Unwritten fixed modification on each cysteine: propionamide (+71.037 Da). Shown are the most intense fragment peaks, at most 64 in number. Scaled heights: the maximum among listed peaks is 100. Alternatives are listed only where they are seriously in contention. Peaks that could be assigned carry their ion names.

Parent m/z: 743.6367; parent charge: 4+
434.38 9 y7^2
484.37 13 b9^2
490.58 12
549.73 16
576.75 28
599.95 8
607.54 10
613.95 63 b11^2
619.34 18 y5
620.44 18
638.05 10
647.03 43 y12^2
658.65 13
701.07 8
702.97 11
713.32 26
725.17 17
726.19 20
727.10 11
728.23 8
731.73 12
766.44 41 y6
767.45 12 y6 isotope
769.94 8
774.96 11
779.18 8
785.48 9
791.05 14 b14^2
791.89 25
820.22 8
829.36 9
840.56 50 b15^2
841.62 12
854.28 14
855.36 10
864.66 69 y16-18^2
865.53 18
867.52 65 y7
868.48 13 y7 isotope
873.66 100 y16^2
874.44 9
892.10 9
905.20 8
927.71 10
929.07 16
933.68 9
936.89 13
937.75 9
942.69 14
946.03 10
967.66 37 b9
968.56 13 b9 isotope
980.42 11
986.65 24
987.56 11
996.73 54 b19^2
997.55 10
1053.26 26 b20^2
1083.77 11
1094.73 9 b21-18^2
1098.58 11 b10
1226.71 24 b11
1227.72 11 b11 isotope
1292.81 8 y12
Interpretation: GQYGHVVLIMQPQEVPGTGITFEETLK 99%
Modified residues: none
Chemical formula: C134H211N33O41S
Error: +0.5 ppm

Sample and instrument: The sample: run type: fraction series; organism: Methanosaeta and Candidatus Velamenicoccus archaeovorus (enrichment culture); material: cells; medium: methanogenic medium with limonene as carbon source; extract: 10 000 S pellet (10kS cells); fraction: gel slice 04. Digestion protease: trypsin. Setup: LTQ Orbitrap Velos, CID. Fragment tolerance: 0.5 m/z.